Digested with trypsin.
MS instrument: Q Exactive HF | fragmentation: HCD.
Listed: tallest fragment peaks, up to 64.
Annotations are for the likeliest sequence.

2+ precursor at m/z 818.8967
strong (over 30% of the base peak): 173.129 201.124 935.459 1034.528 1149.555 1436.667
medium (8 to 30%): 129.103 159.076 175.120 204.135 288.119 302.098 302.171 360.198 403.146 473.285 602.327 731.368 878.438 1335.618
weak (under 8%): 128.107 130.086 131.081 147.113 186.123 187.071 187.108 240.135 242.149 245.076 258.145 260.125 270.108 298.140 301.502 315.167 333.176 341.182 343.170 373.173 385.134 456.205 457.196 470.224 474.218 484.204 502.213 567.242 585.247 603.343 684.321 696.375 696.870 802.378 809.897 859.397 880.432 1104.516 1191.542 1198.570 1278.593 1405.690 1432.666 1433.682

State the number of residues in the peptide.
Length: 16 residues.

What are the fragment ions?
175.120: y1+, 360.198: y4+, 473.285: y5+, 602.327: y6+, 731.368: y7+, 878.438: y8+, 935.459: y9+, 1034.528: y10+, 1149.555: y11+, 1278.593: y12+, 1335.618: y13+, 1436.667: y14+, 201.124: b2+, 302.171: b3+, 343.170: y4-NH3+, 341.182: b4-H2O+, 470.224: b5-H2O+, 585.247: b6-H2O+, 684.321: b7-H2O+, 173.129: a2+, 809.897: parent-H2O++, 131.081: internal-TG-CO, 159.076: internal-TG, 187.071: internal-GE, 240.135: internal-VTG-H2O, 245.076: internal-ED, 258.145: internal-VTG, 270.108: internal-TGE-H2O, 288.119: internal-TGE, 302.098: internal-GED, 403.146: internal-TGED

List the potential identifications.
TVTGEDVGFEELGGAR
Match probability: 99%

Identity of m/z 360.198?
The peak at m/z 360.198 is the ion y4+, which here means the last 4 residues (GGAR), charge 1+.